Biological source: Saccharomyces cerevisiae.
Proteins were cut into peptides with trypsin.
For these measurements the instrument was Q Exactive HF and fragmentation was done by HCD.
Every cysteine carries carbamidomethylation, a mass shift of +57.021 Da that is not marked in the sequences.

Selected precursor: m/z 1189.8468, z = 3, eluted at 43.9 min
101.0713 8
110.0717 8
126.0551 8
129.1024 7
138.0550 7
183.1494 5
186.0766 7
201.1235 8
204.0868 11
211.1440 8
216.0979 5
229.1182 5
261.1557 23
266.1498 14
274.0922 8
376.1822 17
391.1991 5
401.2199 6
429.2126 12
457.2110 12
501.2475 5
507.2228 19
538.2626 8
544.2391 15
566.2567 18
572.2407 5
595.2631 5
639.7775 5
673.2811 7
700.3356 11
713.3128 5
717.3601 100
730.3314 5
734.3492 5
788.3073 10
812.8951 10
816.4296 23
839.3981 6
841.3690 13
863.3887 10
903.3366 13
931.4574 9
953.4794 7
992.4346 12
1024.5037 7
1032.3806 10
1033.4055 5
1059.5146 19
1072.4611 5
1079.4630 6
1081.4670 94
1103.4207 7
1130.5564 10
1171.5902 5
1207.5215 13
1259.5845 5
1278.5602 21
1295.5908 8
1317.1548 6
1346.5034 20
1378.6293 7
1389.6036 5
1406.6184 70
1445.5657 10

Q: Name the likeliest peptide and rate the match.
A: DLEAHPAEESQAQPPAYDEDDEAGADVPLMDNK (0.99)

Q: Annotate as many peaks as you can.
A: 717.36 (y6) | 1081.47 (y20++) | 1406.62 (b13) | 261.16 (y2) | 816.43 (y7) | 1278.56 (b12) | 507.22 (y4) | 1059.51 (y10) | 566.26 (b5) | 376.18 (y3) | 544.24 (internal PPAYD) | 266.15 (internal PPA) | 1207.52 (b11) | 992.43 (b9) | 457.21 (internal PLMD) | 429.21 (internal PPAY) | 700.34 (y6-NH3) | 1130.56 (y11) | 863.39 (b8) | 931.46 (y8) | 201.12 (a2) | 110.07 (H immonium) | 211.14 (internal PL) | 101.07 (Q immonium) | 538.26 (a5) | 1378.63 (a13) | 673.28 (internal PPAYDE) | 129.10 (y1-H2O) | 1079.46 (b10) | 639.78 (b12++) | 183.15 (internal PL-CO) | 1389.60 (b13-NH3) | 734.35 (b7) | 1259.58 (y12) | 229.12 (b2) | 595.26 (b11-H2O++) | 1072.46 (y20-H2O++) | 216.10 (internal SQ)